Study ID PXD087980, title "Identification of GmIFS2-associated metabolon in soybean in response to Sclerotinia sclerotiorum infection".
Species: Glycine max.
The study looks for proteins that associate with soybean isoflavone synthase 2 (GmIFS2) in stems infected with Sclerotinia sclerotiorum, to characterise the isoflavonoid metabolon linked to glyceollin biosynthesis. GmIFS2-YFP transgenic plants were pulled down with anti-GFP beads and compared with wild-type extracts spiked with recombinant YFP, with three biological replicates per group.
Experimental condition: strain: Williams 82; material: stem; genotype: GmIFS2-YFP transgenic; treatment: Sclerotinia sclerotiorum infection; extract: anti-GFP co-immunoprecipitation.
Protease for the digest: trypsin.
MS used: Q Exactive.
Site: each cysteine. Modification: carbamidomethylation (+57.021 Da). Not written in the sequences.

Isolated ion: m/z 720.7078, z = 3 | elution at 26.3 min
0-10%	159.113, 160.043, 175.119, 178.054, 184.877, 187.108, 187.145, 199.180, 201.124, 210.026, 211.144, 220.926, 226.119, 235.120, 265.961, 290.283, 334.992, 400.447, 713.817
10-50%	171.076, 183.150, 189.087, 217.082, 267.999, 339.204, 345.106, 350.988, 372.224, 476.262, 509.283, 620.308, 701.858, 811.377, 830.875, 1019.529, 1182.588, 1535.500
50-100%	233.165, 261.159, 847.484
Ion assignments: 372.224 (y3 +PQK) | 509.283 (y4 +H) | 847.484 (y7 +PLQ) | 1019.529 (y9 +GD) | 1182.588 (y10 +Y) | 261.159 (b2 +FL) | 233.165 (a2) | 171.076 (TS-H2O internal) | 183.150 (PL-CO internal) | 189.087 (TS internal) | 211.144 (PL internal) | 217.082 (SE internal) | 226.119 (PQ internal) | 235.120 (HP internal) | 339.204 (PLQ internal) | 476.262 (PLQH internal)
Putative IDs: {"FLLTSTSEVYGDPLQHPQK": 0.90}
Mods: none
Elemental formula: C98H150N24O31
Calculated mass: 2159.0899 Da
Matched intensity: 64%
Backbone bonds with an ion: 6 of 18
Species: Glycine max
Order taken from the database: F1-L2, L3-V9, G11-D12, P13-Q15, P17-K19